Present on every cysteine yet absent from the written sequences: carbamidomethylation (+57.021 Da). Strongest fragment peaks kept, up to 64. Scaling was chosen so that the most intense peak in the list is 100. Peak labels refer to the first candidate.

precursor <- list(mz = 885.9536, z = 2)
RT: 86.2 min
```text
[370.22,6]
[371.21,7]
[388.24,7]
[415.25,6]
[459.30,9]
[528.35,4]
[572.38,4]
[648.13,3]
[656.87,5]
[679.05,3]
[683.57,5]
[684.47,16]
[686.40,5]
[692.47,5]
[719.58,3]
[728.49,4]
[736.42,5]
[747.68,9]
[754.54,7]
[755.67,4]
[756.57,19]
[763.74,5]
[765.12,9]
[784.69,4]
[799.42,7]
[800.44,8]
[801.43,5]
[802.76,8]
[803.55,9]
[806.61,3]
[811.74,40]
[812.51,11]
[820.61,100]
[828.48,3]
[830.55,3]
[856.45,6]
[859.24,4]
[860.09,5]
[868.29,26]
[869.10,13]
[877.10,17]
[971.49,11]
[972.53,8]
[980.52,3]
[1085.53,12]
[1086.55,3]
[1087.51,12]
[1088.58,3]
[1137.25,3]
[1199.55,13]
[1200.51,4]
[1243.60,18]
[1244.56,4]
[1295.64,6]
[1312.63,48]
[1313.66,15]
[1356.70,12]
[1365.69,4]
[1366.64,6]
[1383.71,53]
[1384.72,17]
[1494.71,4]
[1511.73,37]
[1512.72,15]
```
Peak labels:
m/z 820.61: b15^2
m/z 1383.71: b13
m/z 1312.63: b12
m/z 1511.73: b14
m/z 756.57: b14^2
m/z 1243.60: y11
m/z 1384.72: b13+i
m/z 877.10: p-H2O^2
m/z 684.47: b6
m/z 1313.66: b12+i
m/z 1512.72: b14+i
m/z 1199.55: b11
m/z 1085.53: b10
m/z 1356.70: y12
m/z 1087.51: y10
m/z 971.49: b9
m/z 459.30: y4
m/z 800.44: y7
m/z 799.42: b7
m/z 371.21: y3-NH3
m/z 388.24: y3
m/z 1366.64: b13-NH3
m/z 370.22: y3-H2O
m/z 415.25: b4
m/z 1295.64: b12-NH3
m/z 856.45: b8
m/z 686.40: y6
m/z 801.43: y7+i
m/z 1244.56: y11+i
m/z 728.49: y13^2
m/z 572.38: y5
m/z 1494.71: b14-NH3
m/z 528.35: b5
m/z 1365.69: b13-H2O
m/z 1200.51: b11+i
m/z 679.05: y12^2
m/z 1086.55: b10+i
m/z 1088.58: y10+i
Best hit: DSLVIRDGDNNLAQQL, probability 0.99
PTMs: none
Molecular formula: C73H123N23O28
Mass error: +1.0 ppm
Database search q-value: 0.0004
Precursor neutral mass: 1769.893 Da

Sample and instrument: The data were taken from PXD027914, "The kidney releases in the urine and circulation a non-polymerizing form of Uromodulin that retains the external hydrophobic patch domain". Sampled organism(s): Homo sapiens. The sample: method: Orbitrap Fusion Lumos, chymotrypsin digest, CID. Proteolytic enzyme: chymotrypsin. Acquired with CID fragmentation. Fragments were measured at unit resolution, so match them within 0.5 m/z.